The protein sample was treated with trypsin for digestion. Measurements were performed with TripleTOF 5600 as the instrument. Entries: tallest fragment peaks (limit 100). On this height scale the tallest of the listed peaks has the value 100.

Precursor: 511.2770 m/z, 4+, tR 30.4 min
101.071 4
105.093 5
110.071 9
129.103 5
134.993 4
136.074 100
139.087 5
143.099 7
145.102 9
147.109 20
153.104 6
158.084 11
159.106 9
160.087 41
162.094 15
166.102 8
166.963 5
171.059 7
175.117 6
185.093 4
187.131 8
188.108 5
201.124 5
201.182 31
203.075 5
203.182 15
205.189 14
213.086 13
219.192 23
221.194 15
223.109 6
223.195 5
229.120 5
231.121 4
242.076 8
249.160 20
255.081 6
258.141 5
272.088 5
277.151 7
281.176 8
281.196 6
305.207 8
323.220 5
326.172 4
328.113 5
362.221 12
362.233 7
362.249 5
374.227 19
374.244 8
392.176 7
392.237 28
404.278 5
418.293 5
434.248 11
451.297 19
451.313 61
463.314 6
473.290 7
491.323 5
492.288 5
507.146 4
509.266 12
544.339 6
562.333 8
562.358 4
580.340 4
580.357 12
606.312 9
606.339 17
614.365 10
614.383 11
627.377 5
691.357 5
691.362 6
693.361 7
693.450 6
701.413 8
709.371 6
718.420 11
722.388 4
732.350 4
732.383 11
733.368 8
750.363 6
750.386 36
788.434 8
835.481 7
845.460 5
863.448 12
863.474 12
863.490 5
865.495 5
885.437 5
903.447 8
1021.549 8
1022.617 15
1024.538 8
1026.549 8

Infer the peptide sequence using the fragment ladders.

Charge 4+ and m/z 511.2770 put the neutral mass of the precursor at 2041.079 Da.

y series, C-terminal residue first, counted from water plus a proton (19.018):
y1 451.313: +432.295 = K(+304.21)
y2 614.383: +163.070 = Y
y3 701.413: +87.030 = S
y4 788.434: +87.021 = S
Gap between the last y ion and the whole peptide (MH+): 1253.65 = a gap that this step does not resolve

Reading the b ions from the N-terminus, with a proton (1.007) as the start:
b1 392.237: +391.230 = S with the terminal +304.21
b2 491.323: +99.086 = V
b3 606.339: +115.016 = D
b4 693.361: +87.022 = S
b5 750.386: +57.025 = G
b6 863.474: +113.088 = L/I
b7 1026.549: +163.075 = Y

From b 1026.549, y 788.434 and the neutral mass: 228.11 = a gap that could be D + L/I, or E + V, or M + P

Sequence with mass gaps: (itraq8)-SVDSGLY<gap 228.11>SSYK(itraq8). Any L could be I.

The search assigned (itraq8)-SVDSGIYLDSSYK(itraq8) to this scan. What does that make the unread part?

228.11 = LD (calculated 228.111)
The whole peptide comes to 2041.083 Da, against 2041.079 measured.

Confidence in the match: 99%
Peak identities: imm. Y = 136.074, b1+ = 392.237, y1+ = 451.313, a2+ = 463.314, b2+ = 491.323, b3+ = 606.339, y2+ = 614.383, b4+ = 693.361, y3+ = 701.413, b5-H2O+ = 732.383, b5+ = 750.386, y4+ = 788.434, a6+ = 835.481, b6-H2O+ = 845.460, b6+ = 863.474, precursor++ = 1021.549, b7+ = 1026.549